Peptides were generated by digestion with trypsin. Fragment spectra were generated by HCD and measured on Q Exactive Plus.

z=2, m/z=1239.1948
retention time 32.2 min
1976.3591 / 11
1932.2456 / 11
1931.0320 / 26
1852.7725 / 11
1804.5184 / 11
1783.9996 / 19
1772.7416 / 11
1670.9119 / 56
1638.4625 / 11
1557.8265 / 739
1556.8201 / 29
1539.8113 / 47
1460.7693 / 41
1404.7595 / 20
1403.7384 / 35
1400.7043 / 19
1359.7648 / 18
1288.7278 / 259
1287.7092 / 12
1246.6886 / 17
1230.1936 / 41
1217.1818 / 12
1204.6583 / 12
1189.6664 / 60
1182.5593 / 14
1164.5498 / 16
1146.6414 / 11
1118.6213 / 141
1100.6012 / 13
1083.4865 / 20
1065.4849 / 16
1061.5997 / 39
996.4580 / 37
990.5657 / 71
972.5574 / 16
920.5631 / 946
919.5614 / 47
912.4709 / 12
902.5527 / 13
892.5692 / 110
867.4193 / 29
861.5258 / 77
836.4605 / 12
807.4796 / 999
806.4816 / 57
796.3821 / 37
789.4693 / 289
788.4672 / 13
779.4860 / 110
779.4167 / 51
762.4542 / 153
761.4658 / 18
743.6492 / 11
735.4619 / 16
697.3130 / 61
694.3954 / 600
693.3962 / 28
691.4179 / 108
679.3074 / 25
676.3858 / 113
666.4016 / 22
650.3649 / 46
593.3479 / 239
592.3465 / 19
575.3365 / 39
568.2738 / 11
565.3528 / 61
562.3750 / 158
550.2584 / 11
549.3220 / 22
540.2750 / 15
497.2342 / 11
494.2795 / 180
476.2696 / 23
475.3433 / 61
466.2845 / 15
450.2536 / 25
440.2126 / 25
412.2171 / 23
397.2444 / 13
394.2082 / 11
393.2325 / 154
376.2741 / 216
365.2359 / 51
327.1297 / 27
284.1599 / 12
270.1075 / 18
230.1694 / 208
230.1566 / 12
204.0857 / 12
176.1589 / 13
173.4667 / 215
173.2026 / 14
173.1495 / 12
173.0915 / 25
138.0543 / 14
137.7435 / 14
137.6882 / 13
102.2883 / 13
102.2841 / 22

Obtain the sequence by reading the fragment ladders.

With a charge of 2+, the precursor at m/z 1239.1948 amounts to 2476.375 Da as a neutral molecule.

Starting from water plus a proton (19.018), the y series reads from the C-terminus:
y1 376.2741: +357.2563 = K(+229.16)
y2 475.3433: +99.0692 = V
y3 562.3750: +87.0317 = S
y4 691.4179: +129.0429 = E
y5 762.4542: +71.0363 = A
y6 861.5258: +99.0716 = V
y7 990.5657: +129.0399 = E
y8 1061.5997: +71.0340 = A
y9 1118.6213: +57.0216 = G
y11 1288.7278: +170.1065 = a gap that may be A + V, or G + L/I (this step gives no order)
y13 1460.7693: +172.0415 = a gap that may be D + G (this step gives no order)
y14 1557.8265: +97.0572 = P
y15 1670.9119: +113.0854 = L/I
y16 1783.9996: +113.0877 = L/I
Interval from the last y ion to the full peptide (MH+): 693.38 = an open gap

Here is the b series, read from the N-terminus and starting from a proton (1.007):
b1 393.2325: +392.2252 = Y with the terminal +229.16
b2 494.2795: +101.0470 = T
b3 593.3479: +99.0684 = V
b4 694.3954: +101.0475 = T
b5 807.4796: +113.0842 = L/I
b6 920.5631: +113.0835 = L/I
b(n) 1189.6664: +269.1033 = an open gap
b(n) 1246.6886: +57.0222 = G
b(n) 1359.7648: +113.0762 = L/I

So far the sequence reads [TMT6plex]-YTVTLLP{172.0415}GLGAEVAESVK[TMT6plex], with masses in place of the unread parts. Leu and Ile weigh the same, so both are written L.

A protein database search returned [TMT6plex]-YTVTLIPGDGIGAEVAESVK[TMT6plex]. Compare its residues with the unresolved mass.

GD accounts for the 172.0415 gap (calc. 172.048).
Peptide mass: 2476.383 Da (calculated).

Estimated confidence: high, 99%
Fragment annotation:
- 230.1694: tag ion
- 270.1075: internal PGD
- 327.1297: internal PGDG
- 365.2359: a1+
- 376.2741: y1+
- 393.2325: b1+
- 440.2126: internal PGDGI
- 466.2845: a2+
- 475.3433: y2+
- 476.2696: b2-H2O+
- 494.2795: b2+
- 497.2342: internal PGDGIG
- 562.3750: y3+
- 565.3528: a3+
- 575.3365: b3-H2O+
- 593.3479: b3+
- 666.4016: a4+
- 676.3858: b4-H2O+
- 691.4179: y4+
- 694.3954: b4+
- 762.4542: y5+
- 779.4167: y14++
- 779.4860: a5+
- 789.4693: b5-H2O+
- 807.4796: b5+
- 861.5258: y6+
- 892.5692: a6+
- 902.5527: b6-H2O+
- 920.5631: b6+
- 972.5574: y7-H2O+
- 990.5657: y7+
- 1061.5997: y8+
- 1118.6213: y9+
- 1189.6664: b9+
- 1230.1936: precursor-H2O++
- 1246.6886: b10+
- 1288.7278: y11+
- 1359.7648: b11+
- 1460.7693: y13+
- 1539.8113: y14-H2O+
- 1557.8265: y14+
- 1670.9119: y15+
- 1783.9996: y16+